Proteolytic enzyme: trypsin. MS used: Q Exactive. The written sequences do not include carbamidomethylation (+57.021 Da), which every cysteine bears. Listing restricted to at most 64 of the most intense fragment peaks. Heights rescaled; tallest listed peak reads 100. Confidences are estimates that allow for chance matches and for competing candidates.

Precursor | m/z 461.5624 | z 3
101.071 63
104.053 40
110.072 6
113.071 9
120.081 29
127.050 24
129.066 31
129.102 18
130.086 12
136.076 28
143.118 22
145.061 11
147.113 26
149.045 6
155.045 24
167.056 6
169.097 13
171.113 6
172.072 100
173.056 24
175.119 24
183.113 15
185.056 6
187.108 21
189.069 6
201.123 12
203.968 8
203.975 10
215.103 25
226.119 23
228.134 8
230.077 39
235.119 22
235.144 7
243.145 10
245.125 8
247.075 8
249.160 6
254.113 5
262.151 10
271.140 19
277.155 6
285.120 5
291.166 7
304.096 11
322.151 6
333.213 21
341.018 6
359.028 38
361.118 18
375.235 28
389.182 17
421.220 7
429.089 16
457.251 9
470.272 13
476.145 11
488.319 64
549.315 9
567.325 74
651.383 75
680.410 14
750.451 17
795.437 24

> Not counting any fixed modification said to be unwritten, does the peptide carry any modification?
No, nothing to report.

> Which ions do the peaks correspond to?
{"147.11": "y1", "333.21": "y3", "470.27": "y4", "567.33": "y5", "680.41": "y6", "795.44": "y7", "129.07": "b2", "228.13": "b3", "129.10": "y1-H2O", "130.09": "y1-NH3", "549.32": "y5-H2O", "101.07": "a2", "230.08": "int(DGG)", "304.10": "int(GMD)", "322.15": "int(PHS)", "361.12": "int(DGGM)", "421.22": "int(PHSV)", "104.05": "imm M", "110.07": "imm H"}

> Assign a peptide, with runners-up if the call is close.
GAVDGGMDIPHSVK
Estimated probability: 0.99

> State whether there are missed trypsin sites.
None were missed.

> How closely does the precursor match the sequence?
The calculated m/z equals 461.5626; accordingly, the error equals -0.5 ppm.

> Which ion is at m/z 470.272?
Peak at m/z 470.272, assigned y4: the last 4 residues (HSVK), charge 1+.